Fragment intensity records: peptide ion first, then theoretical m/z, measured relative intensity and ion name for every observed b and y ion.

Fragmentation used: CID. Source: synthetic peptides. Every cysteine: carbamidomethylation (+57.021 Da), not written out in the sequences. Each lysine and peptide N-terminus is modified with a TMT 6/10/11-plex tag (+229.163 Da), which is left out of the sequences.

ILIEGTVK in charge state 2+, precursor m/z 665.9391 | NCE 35
343.25	59	b1
376.28	48	y1
456.34	78	b2
475.34	21	y2
569.42	71	b3
576.39	14	y3
633.41	100	y4
698.46	73	b4
755.49	10	b5
762.46	82	y5
856.53	19	b6
875.54	63	y6
955.60	16	b7
988.62	87	y7

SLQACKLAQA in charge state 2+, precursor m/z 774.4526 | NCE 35
289.15	2	y3
317.20	9	b1
402.23	4	y4
430.29	9	b2
558.34	18	b3
559.81	13	y8++
573.84	39	b6++
616.36	21	y9++
629.38	7	b4
630.38	74	b7++
665.90	100	b8++
729.93	79	b9++
759.49	5	y5
789.41	5	b5
919.52	13	y6
990.56	19	y7
1118.62	13	y8
1146.67	3	b6
1231.70	8	y9
1259.75	2	b7
1330.79	4	b8

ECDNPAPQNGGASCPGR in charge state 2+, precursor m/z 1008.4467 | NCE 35
329.19	3	y3
359.21	5	b1
489.22	2	y4
519.24	5	b2
576.26	3	y5
634.27	96	b3
704.31	4	y7
748.31	28	b4
749.33	5	y15++
761.34	9	y8
845.37	10	b5
875.38	5	y9
916.40	43	b6
1100.49	64	y11
1141.51	5	b8
1171.53	8	y12
1255.56	6	b9
1268.58	47	y13
1312.58	2	b10
1369.60	2	b11
1382.62	100	y14
1440.64	5	b12
1497.65	2	y15
1527.67	2	b13
1657.68	8	y16
1687.70	5	b14
1841.77	2	b16

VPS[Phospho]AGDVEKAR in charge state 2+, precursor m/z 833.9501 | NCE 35
246.16	1	y2
329.24	100	b1
416.27	3	y5++
426.29	3	b2
473.78	4	y6++
502.29	2	y7++
537.81	5	y8++
593.29	3	b3
603.41	38	y3
621.31	62	y9++
664.33	8	b4
669.83	28	y10++
711.38	7	b9++
721.35	26	b5
732.46	15	y4
746.89	17	b10++
935.44	4	b7
946.55	6	y6
1003.57	15	y7
1064.49	9	b8
1074.61	47	y8
1241.61	64	y9
1338.66	59	y10
1421.74	3	b9
1492.78	7	b10

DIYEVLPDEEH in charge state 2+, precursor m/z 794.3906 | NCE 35
285.12	2	y2
345.20	5	b1
414.16	6	y3
458.28	5	b2
529.19	2	y4
621.34	6	b3
622.30	1	y10++
626.24	60	y5
739.33	16	y6
750.39	25	b4
838.39	5	y7
849.46	58	b5
962.54	100	b6
967.44	2	y8
1059.59	1	b7
1130.50	3	y9
1174.62	14	b8
1243.58	2	y10
1303.66	11	b9
1432.70	28	b10

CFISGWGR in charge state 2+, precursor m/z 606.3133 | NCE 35
175.12	8	y1
232.14	3	y2
390.20	60	b1
418.22	10	y3
475.24	26	y4
537.27	59	b2
562.27	65	y5
650.35	85	b3
675.36	39	y6
737.39	50	b4
794.41	94	b5
822.43	100	y7
980.49	54	b6
1037.51	46	b7

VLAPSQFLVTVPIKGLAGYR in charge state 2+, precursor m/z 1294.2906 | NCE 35
442.32	14	b2
513.36	29	b3
972.57	14	b7
1038.11	21	y17++
1073.63	14	y18++
1085.66	21	b8
1130.17	14	y19++
1184.72	29	b9
1203.74	100	y9
1207.23	7	b19++
1302.81	14	y10
1384.84	7	b11
1403.86	36	y11
1502.93	21	y12
1616.01	21	y13
1763.08	14	y14
1891.14	7	y15

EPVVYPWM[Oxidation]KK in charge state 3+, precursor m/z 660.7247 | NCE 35
359.21	50	b1
367.27	4	y2++
376.28	6	y1
440.79	2	y3++
456.27	1	b2
555.33	5	b3
582.35	23	y5++
654.40	13	b4
663.89	3	y6++
713.42	4	y7++
733.53	6	y2
802.95	4	b9++
811.48	100	y9++
817.47	23	b5
880.57	38	y3
914.52	8	b6
1066.65	1	y4
1100.60	5	b7
1163.70	6	y5

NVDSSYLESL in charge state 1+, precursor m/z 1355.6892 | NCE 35
443.28	5	b2
558.31	42	b3
645.34	9	b4
732.37	18	b5
895.44	42	b6
913.41	1	y8
1008.52	57	b7
1137.56	100	b8
1224.59	47	b9

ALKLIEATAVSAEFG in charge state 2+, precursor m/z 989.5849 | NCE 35
414.29	2	b2
599.40	6	b7++
609.29	4	y6
649.93	20	b8++
685.44	37	b9++
734.98	69	b10++
771.55	8	b3
778.49	39	b11++
781.37	2	y8
782.94	2	y13++
814.01	20	b12++
839.48	4	y14++
852.41	4	y9
878.53	100	b13++
884.63	8	b4
952.07	53	b14++
997.72	4	b5
1126.76	8	b6
1197.80	8	b7
1298.84	6	b8
1369.88	8	b9
1468.95	6	b10

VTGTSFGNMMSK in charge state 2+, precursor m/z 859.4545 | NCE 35
329.24	50	b1
376.28	53	y1
430.29	31	b2
463.31	50	y2
487.31	19	b3
588.36	39	b4
594.35	36	y3
616.30	8	y9++
675.39	39	b5
695.34	28	y11++
725.39	39	y4
822.46	44	b6
839.43	28	y5
879.48	11	b7
896.45	69	y6
993.52	25	b8
1043.52	42	y7
1124.56	19	b9
1130.55	42	y8
1231.60	19	y9
1255.60	28	b10
1288.62	39	y10
1342.63	25	b11
1389.67	100	y11